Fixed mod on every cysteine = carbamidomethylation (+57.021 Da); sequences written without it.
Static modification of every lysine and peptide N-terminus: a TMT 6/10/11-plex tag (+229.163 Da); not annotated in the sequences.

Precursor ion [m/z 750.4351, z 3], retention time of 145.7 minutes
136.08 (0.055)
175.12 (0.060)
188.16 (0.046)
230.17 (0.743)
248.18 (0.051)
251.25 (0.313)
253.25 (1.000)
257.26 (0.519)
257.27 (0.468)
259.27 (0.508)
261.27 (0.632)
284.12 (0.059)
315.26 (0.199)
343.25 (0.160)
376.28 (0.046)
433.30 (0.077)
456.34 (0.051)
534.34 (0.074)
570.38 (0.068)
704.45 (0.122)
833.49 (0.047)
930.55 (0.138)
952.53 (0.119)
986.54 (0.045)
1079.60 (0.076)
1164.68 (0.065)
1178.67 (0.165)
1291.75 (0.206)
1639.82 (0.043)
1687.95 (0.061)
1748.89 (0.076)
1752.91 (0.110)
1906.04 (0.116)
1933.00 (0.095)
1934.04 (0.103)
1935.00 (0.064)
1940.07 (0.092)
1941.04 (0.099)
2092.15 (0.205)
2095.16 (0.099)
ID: ILNSNQSVVIPEGLTGK with a sodium ion in place of a proton (+21.982 Da); the site is not settled, tentative, 40%; or something else, tentative, 60%
Assignments: 376.28 is y1 +K, 433.30 is y2 +G, 534.34 is y3 +T, 704.45 is y5 +GL, 952.53 is y7 +PE(+21.98), 1164.68 is y9 +VI, 343.25 is b1 +I, 456.34 is b2 +L, 570.38 is b3 +N, 986.54 is b7, 315.26 is a1, 230.17 is intact tag

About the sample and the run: The origin of the sample is Mytilus galloprovincialis. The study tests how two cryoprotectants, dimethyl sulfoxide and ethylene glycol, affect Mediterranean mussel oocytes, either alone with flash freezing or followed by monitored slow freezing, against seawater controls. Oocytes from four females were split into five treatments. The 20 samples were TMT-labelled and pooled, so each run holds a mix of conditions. The sample: material: oocytes; multiplexed conditions: seawater control, DMSO 1.5 M, ethylene glycol 1.5 M, each cryoprotectant with flash freezing or monitored slow freezing; fraction: 6. Enzyme: trypsin. Data were collected on LTQ Orbitrap Elite.